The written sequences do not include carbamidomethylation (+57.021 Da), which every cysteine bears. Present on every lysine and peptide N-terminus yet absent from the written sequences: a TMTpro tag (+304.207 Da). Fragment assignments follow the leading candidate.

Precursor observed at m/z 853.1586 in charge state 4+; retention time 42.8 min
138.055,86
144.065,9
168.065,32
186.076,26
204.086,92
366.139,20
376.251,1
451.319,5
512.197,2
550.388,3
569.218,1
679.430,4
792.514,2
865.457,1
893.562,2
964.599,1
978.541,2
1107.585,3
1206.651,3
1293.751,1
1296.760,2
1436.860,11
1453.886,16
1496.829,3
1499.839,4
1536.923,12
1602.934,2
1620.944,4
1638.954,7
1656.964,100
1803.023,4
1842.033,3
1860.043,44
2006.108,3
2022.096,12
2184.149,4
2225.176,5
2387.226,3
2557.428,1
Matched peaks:
451.319: y(1)
550.388: y(2)
679.430: y(3)
792.514: y(4)
893.562: y(5)
964.599: y(6)
376.251: b(1)
138.055: oxonium HexNAc fragment
144.065: oxonium HexNAc fragment
168.065: oxonium HexNAc-2H2O
186.076: oxonium HexNAc-H2O
204.086: oxonium HexNAc
366.139: oxonium HexHexNAc
512.197: oxonium HexHexNAcFuc
1453.886: Y0
1656.964: Y1
1803.023: Y1+Fuc
1860.043: Y2
2006.108: Y2+Fuc
2022.096: Y3
2184.149: Y4
Sequence: ANATIEVK with an N-glycan of about 1956 Da, composition not settled [fairly high, 90%]

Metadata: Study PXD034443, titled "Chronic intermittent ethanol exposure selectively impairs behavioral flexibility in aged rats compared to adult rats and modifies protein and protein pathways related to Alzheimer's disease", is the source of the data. The sample originates from Rattus norvegicus. Sample conditions: material: hippocampus; time: aged (70 weeks old at start); tmt mix: ethanol gavage and water gavage rats; fraction: 23. Protease used: trypsin. The mass spectrometer was Q Exactive HF.